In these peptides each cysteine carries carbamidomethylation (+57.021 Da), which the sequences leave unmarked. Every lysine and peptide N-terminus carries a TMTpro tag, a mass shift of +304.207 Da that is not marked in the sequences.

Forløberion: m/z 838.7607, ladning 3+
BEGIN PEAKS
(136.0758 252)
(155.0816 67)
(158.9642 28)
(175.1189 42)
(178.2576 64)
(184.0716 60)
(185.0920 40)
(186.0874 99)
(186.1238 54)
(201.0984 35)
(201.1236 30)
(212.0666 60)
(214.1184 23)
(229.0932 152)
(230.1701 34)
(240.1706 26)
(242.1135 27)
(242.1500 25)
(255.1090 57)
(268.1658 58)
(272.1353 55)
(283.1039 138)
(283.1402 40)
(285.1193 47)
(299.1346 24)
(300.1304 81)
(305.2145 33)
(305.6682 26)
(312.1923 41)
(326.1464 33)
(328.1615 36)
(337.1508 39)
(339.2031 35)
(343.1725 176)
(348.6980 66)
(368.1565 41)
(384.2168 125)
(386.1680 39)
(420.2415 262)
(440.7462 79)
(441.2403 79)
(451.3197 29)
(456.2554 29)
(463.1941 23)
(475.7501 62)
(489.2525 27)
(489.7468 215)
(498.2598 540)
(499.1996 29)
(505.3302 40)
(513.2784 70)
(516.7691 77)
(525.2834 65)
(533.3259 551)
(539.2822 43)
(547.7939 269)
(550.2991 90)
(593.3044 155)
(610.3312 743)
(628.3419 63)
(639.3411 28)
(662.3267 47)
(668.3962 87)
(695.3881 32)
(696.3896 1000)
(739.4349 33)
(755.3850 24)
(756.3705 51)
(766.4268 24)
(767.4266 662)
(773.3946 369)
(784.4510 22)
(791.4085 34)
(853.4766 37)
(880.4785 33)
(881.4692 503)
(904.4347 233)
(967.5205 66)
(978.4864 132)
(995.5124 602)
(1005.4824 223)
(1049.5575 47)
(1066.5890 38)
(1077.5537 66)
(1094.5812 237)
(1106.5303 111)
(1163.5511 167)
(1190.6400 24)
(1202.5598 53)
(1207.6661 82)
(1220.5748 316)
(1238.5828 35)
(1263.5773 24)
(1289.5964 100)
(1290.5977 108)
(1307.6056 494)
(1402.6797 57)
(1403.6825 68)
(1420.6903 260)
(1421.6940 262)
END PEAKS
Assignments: none
Call: not identified
Precursor neutral mass: 2513.260 Da

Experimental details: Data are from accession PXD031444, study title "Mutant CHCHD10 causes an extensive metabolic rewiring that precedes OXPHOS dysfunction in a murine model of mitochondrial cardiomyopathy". The sample under study is from Mus musculus. Proteins were subjected to digestion with trypsin. Fragmentation was carried out by HCD, with Orbitrap Fusion Lumos as the instrument.